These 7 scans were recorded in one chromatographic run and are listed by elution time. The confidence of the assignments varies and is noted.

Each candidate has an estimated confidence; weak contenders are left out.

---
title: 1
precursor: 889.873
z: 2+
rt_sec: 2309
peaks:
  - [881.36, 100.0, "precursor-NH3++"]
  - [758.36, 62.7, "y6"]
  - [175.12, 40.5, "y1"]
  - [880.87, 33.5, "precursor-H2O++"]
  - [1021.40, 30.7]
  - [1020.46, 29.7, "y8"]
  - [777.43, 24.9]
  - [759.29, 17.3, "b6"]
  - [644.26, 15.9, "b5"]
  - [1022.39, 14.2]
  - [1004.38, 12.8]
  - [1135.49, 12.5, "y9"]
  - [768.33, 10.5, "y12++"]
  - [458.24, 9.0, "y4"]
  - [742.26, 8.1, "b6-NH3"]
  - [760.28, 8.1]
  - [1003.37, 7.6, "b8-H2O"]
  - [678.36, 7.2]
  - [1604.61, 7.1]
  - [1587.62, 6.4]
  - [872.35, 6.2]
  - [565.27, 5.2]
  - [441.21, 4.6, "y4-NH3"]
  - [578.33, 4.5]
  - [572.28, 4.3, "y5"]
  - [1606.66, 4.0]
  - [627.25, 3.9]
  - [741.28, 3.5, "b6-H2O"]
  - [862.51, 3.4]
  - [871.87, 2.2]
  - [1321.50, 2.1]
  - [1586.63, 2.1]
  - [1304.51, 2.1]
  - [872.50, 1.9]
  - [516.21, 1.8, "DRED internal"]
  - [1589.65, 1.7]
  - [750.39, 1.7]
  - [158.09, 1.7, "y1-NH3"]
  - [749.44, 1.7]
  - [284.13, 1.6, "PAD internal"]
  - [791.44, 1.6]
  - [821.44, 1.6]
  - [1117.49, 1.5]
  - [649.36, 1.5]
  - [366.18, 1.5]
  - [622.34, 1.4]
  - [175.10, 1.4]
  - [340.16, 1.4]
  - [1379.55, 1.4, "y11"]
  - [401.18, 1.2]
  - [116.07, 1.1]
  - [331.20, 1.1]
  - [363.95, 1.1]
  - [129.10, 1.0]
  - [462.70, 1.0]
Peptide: QDREDDFDWNPADR
Chance of being right: 99%
Other contenders: none
Modifications: none
Formula: C74H103N23O29
Calculated monoisotopic mass: 1777.7292 Da
Protein's organism: Homo sapiens

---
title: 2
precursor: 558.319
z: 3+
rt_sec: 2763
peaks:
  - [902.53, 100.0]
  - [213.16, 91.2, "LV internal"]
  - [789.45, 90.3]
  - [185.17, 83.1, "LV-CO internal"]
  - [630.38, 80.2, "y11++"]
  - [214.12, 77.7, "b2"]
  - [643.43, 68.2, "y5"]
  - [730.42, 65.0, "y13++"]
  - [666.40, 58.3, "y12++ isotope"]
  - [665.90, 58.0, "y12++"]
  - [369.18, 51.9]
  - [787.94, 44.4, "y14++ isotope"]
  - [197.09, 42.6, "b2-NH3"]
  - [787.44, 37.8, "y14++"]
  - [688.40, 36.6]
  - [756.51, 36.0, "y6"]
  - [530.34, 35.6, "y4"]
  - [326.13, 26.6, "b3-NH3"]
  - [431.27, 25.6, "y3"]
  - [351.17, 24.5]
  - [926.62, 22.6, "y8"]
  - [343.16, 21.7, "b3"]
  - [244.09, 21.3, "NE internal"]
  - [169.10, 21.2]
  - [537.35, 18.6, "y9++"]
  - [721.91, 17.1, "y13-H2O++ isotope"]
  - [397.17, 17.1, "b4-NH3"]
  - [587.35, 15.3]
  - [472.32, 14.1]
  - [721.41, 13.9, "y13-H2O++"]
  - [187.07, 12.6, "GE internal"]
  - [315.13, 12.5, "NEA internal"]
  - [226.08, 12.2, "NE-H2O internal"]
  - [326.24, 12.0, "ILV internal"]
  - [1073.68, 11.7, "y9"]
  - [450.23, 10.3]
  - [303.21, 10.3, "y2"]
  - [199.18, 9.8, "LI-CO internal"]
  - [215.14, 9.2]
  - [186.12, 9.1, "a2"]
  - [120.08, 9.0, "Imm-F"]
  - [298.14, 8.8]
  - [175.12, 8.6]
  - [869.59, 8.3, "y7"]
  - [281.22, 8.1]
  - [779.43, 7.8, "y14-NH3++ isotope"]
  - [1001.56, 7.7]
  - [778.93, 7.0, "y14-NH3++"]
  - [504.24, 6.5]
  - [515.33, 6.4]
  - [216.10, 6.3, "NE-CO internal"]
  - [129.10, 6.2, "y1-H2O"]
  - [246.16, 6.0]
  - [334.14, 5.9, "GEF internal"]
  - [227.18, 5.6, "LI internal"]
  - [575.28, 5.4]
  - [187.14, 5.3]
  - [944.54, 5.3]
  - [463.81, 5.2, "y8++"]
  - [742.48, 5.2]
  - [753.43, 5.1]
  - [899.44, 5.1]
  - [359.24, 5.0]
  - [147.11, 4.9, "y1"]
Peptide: VNEAGEFGLILVQRK
Chance of being right: 99%
Other contenders: none
Modifications: none
Formula: C75H125N21O22
Calculated monoisotopic mass: 1671.9308 Da
Protein's organism: Homo sapiens

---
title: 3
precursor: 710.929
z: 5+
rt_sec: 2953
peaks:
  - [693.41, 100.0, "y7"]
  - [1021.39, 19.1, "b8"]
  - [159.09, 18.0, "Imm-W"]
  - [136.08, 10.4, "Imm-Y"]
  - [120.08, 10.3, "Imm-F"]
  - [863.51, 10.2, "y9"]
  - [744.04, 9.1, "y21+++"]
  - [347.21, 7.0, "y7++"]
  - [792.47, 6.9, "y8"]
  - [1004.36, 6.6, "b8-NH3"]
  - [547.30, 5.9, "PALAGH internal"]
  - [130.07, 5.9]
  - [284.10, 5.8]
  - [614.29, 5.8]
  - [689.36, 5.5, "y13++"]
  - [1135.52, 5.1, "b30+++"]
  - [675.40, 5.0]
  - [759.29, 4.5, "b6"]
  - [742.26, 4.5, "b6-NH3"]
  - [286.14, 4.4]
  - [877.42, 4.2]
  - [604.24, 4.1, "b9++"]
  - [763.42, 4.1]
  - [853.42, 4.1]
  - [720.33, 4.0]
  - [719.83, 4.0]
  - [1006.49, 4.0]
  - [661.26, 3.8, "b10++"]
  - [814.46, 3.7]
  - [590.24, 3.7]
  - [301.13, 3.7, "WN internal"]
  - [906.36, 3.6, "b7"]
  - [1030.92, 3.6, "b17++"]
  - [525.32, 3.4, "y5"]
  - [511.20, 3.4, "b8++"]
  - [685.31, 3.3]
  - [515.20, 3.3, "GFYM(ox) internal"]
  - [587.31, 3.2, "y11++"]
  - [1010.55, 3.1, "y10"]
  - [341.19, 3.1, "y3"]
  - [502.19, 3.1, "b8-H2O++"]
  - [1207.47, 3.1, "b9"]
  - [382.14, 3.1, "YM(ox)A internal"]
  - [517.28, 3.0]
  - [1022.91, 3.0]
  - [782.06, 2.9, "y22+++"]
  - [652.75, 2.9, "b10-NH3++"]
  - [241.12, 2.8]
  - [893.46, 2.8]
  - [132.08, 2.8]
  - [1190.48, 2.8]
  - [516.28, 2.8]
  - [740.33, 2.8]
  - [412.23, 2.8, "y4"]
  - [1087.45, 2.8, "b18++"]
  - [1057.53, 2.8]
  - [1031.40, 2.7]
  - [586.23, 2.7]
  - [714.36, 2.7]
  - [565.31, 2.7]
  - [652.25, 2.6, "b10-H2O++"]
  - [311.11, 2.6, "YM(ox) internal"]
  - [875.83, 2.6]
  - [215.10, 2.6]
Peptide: QDREDDFDWNPADRDNAIGFYM(ox)AVPALAGHK
Chance of being right: 99%
Other contenders: none
Modifications: oxidation on M22
Formula: C155H224N44O51S
Calculated monoisotopic mass: 3549.6008 Da
Protein's organism: Homo sapiens

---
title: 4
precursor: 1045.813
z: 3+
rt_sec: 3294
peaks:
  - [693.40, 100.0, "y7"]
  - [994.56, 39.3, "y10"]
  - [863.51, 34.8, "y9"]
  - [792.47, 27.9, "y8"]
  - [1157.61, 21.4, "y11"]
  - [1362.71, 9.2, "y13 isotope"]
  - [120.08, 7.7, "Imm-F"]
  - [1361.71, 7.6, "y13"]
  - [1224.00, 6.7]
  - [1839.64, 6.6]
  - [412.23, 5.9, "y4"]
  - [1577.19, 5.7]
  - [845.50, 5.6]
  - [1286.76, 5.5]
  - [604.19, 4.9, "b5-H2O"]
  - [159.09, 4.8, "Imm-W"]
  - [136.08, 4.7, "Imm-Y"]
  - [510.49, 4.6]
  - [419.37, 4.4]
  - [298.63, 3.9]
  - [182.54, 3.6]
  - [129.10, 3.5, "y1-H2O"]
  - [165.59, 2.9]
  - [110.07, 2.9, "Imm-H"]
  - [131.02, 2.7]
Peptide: EDDFDWNPADRDNAIGFYMAVPALAGHK
Chance of being right: 90%
Other contenders: none
Modifications: none
Formula: C140H199N37O44S
Calculated monoisotopic mass: 3134.4192 Da
Protein's organism: Homo sapiens

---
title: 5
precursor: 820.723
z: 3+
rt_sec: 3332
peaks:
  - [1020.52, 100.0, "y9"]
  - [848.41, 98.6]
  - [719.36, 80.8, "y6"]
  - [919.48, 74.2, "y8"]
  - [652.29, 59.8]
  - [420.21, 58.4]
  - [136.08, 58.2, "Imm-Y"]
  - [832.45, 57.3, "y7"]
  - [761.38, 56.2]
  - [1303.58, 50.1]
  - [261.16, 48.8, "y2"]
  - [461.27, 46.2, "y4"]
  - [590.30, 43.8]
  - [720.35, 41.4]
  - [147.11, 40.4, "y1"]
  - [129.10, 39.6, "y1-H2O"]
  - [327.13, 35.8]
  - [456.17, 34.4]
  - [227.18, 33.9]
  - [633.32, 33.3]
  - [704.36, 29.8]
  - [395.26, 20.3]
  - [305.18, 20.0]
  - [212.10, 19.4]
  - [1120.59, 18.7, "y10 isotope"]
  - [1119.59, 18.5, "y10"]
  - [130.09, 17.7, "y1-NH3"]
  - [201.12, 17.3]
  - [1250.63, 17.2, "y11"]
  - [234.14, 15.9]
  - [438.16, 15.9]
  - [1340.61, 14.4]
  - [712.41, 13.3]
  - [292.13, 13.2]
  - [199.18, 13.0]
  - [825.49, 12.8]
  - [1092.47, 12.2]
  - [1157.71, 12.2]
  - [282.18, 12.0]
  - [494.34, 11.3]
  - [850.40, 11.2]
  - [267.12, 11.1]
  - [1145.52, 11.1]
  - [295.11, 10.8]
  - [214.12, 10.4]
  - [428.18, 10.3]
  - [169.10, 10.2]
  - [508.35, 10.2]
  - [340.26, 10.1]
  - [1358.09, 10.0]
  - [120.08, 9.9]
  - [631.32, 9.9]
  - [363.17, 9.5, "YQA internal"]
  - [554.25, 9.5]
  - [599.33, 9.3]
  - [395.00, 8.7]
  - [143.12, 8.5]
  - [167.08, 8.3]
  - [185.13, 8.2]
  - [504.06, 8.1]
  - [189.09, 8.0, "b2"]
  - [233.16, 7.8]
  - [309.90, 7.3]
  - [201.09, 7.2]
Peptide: TSTSN(deam)VEQYQAMVTSLEESLNK
Chance of being right: 40%
Other contenders: TSTSNVEQYQ(deam)AMVTSLEESLNK 20%; TSTSNVEQ(deam)YQAMVTSLEESLNK 20%; TSTSNVEQYQAMVTSLEESLNK as its M+1 isotope 5%
Protein's organism: Homo sapiens

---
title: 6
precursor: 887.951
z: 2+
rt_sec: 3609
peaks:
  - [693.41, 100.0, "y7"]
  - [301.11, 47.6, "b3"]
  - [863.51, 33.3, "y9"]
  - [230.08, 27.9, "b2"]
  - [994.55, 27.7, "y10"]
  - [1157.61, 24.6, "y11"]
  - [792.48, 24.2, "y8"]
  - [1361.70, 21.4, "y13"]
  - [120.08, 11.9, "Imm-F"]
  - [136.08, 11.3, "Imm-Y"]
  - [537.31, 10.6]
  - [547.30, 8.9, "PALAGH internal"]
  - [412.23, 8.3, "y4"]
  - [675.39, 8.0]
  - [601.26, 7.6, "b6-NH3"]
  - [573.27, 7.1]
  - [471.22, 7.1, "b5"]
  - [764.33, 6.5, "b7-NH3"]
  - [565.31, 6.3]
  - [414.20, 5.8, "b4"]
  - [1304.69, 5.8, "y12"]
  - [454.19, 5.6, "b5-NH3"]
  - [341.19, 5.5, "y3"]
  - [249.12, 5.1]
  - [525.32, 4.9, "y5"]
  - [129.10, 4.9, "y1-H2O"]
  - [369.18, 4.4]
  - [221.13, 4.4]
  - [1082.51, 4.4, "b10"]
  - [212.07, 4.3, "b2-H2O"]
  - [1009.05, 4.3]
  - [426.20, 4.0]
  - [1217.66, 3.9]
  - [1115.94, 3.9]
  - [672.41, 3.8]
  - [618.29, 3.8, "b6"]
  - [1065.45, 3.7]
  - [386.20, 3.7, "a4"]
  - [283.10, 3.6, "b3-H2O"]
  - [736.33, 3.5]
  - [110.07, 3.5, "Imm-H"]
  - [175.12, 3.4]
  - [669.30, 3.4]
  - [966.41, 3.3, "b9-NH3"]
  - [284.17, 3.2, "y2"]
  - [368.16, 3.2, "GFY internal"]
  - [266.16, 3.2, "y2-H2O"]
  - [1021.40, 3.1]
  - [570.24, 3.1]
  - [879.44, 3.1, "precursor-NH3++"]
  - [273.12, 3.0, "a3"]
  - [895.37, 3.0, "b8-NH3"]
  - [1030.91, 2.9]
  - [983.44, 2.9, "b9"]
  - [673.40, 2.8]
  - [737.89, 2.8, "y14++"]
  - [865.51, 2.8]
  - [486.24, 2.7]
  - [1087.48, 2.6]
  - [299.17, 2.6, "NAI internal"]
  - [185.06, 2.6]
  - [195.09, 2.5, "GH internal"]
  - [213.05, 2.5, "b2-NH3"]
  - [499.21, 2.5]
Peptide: DNAIGFYMAVPALAGHK
Chance of being right: 99%
Other contenders: none
Modifications: none
Formula: C81H123N21O22S
Calculated monoisotopic mass: 1773.8872 Da
Protein's organism: Homo sapiens

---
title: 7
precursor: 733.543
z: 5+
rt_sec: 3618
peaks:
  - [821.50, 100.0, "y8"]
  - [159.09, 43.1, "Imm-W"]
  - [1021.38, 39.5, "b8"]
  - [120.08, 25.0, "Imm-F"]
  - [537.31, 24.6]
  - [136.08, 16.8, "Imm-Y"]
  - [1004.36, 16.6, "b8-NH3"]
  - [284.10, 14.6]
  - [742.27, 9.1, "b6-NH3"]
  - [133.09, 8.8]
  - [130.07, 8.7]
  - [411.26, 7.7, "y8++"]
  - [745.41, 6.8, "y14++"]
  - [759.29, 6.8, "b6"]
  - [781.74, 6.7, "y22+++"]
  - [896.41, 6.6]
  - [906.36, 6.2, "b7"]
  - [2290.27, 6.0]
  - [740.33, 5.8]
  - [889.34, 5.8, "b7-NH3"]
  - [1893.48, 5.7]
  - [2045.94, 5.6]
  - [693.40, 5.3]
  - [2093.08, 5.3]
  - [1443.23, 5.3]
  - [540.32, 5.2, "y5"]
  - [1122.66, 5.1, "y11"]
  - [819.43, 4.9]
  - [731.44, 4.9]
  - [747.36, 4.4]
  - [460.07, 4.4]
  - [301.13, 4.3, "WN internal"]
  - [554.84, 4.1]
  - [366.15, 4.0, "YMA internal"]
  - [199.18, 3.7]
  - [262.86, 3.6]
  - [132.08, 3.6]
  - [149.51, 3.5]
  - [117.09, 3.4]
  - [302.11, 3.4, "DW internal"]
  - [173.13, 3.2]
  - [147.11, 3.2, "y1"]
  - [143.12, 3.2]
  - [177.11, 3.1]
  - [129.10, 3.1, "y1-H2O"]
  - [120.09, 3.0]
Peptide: QDREDDFDWNPADRDN(deam)AIGFYMAVPALAGHKK
Chance of being right: 50%
Other contenders: QDREDDFDWN(deam)PADRDNAIGFYMAVPALAGHKK 30%; QDREDDFDWNPADRDNAIGFYMAVPALAGHKK as its M+1 isotope 5%
Protein's organism: Homo sapiens

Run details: The biological source of the sample is Homo sapiens. Proteins were subjected to digestion with trypsin. MS/MS fragmentation: HCD.